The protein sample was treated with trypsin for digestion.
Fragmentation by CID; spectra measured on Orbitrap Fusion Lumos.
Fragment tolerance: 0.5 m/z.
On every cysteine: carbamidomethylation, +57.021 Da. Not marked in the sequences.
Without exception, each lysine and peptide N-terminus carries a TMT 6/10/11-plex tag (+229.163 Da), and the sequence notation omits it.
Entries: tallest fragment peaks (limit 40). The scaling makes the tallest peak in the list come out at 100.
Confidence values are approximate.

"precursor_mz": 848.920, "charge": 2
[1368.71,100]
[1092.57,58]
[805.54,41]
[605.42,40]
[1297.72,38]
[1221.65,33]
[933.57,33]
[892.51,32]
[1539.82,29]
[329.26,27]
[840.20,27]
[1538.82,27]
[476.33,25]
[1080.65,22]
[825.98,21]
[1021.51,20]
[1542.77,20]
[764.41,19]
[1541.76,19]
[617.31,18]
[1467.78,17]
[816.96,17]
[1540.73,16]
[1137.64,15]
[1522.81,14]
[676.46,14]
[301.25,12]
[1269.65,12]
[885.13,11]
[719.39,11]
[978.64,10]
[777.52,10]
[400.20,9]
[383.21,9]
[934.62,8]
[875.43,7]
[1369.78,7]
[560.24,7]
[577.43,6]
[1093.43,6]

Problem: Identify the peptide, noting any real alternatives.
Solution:
  VFEAEQFGCPQR	secure, 99%

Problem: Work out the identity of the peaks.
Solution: a1 (301.25); b1 (329.26); y3 (400.20); b2 (476.33); y4 (560.24); a3 (577.43); b3 (605.42); y5 (617.31); b4 (676.46); y6 (764.41); a5 (777.52); b5 (805.54); prec-H2O^2 (840.20); y7-NH3 (875.43); y7 (892.51); b6 (933.57); b6 iso1 (934.62); y8 (1021.51); b7 (1080.65); y9 (1092.57); y9 iso1 (1093.43); b8 (1137.64); y10 (1221.65); a9 (1269.65); b9 (1297.72); y11 (1368.71); y11 iso1 (1369.78); b11 (1522.81)

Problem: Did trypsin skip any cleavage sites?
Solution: None.

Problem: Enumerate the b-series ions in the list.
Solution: b1, b2, b3, b4, b5, b6, b7, b8, b9 and b11.